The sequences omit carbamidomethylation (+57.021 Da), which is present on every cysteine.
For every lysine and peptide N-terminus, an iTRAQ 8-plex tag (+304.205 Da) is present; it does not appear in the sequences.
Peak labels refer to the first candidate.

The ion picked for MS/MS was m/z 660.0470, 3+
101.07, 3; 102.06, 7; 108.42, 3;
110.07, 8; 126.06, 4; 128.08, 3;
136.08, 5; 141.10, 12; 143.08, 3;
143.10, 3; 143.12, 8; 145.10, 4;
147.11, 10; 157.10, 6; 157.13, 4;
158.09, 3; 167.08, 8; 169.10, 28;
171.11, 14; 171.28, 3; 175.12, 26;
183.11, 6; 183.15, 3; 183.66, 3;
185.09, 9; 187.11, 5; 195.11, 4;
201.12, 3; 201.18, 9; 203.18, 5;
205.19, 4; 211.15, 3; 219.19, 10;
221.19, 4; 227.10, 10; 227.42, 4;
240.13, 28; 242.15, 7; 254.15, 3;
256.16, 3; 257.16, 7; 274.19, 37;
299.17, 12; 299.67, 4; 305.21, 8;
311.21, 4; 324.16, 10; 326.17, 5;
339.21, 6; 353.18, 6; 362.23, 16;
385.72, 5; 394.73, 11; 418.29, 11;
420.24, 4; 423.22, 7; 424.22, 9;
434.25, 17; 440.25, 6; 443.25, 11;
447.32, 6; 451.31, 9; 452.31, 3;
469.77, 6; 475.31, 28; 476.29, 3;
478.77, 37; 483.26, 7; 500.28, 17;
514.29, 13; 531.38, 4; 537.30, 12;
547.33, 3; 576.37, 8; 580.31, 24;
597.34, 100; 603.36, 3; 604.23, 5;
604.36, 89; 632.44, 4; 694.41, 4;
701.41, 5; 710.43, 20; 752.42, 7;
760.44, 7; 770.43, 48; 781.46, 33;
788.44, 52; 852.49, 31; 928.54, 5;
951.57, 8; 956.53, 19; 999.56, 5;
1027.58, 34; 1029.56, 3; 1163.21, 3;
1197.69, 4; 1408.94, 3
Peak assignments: 102.06 imm E, 141.10 PA-CO internal, 143.08 AA internal, 143.12 AV-CO internal, 157.10 PS-CO internal, 158.09 y_1-NH3, 167.08 PS-H2O internal, 169.10 PA internal, 171.11 AV internal, 175.12 y_1, 183.15 LP-CO internal, 185.09 PS internal, 195.11 PP internal, 211.15 LP internal, 227.10 EP internal, 240.13 PAA internal, 242.15 AAV internal, 256.16 AAL internal, 257.16 y_2-NH3, 274.19 y_2, 299.17 y_5++, 324.16 PPE internal, 326.17 PEV internal, 339.21 PAAV internal, 353.18 PSPA internal, 362.23 b_1, 423.22 PPEV internal, 424.22 PSPAA internal, 447.32 a_2, 475.31 b_2, 476.29 y_9++, 483.26 y_4-NH3, 500.28 y_4, 547.33 y_11++, 576.37 a_3, 580.31 y_5-NH3, 597.34 y_5, 604.36 b_3, 701.41 b_4, 710.43 y_6, 752.42 y_15++, 770.43 b_5-H2O, 781.46 y_7, 788.44 b_5, 852.49 y_8, 928.54 a_7, 951.57 y_9, 956.53 b_7, 1027.58 b_8, 1197.69 b_10
Peptide candidates:
1. GLEPSPAAVAALPPEVR (99%)
PTMs: only the fixed ones
Precursor error: -0.5 ppm
Matched intensity: 73%
Cleavages seen: 15 of 16
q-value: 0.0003
Protein match: DMAP1-binding domain-containing protein (A0A8C2NAB6)
Protein's organism: Capra hircus
Order taken from the database: P14-E15

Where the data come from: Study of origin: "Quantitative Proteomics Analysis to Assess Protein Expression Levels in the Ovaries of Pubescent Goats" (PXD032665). Organism(s): Capra hircus. Sample details: strain: Anhui white goat; material: ovary; itraq mix: prepubertal and pubertal ovaries. For digestion, trypsin was used. The mass spectrometer used for acquisition was Q Exactive HF.